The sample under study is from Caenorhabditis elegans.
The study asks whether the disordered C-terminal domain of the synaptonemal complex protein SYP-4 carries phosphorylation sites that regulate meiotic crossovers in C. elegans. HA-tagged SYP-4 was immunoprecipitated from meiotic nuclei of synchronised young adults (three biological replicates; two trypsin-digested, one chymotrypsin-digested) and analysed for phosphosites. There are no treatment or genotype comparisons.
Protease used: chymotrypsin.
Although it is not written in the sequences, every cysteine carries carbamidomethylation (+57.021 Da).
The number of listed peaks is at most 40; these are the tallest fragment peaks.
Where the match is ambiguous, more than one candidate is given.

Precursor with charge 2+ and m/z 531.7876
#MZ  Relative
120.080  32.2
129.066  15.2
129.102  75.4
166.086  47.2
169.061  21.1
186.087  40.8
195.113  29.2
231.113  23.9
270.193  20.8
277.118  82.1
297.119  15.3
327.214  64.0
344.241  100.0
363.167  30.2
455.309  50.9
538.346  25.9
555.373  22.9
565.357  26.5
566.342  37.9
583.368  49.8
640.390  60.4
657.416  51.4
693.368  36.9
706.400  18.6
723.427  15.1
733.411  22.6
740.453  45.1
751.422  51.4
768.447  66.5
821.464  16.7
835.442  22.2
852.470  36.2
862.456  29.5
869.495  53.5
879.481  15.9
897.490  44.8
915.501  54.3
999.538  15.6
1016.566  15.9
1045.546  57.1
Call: RLGKQGQEF 0.99
Modified residues: none | Chemical formula: C46H75N15O14 | Calculated mass: 1061.5618 Da | Explained intensity: 53% | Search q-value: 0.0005 | Protein: ANK_REP_REGION domain-containing protein (CELE_T07C4.3, A0A8S4SL88) | Termini: one end was not made by the enzyme | Order not shown by the fragments: R1-L2
Assigned peaks: {"y2-H2O": 277.118, "b7": 768.447, "b3": 327.214, "b6": 640.390, "a8": 869.495, "b7-NH3": 751.422, "b4": 455.309, "b5": 583.368, "y1": 166.086, "a7": 740.453, "b8": 897.490, "int QG": 186.087, "b5-NH3": 566.342, "immonium F": 120.080, "b5-H2O": 565.357, "a5": 555.373, "b2": 270.193, "b8-H2O": 879.481}